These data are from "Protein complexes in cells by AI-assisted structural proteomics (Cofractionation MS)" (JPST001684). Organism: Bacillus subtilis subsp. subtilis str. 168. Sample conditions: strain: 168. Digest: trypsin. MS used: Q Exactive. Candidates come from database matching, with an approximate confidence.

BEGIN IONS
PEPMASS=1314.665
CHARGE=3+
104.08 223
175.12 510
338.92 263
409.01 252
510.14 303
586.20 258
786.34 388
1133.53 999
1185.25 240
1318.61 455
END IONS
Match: LMNAGIRPHNNVVDITNFVLLEYGQPLHAFDYDR - low
Observed mass: 3940.973 Da
Peak identities: y1 175.12 | y6 786.34 | y9 1133.53 | y11 1318.61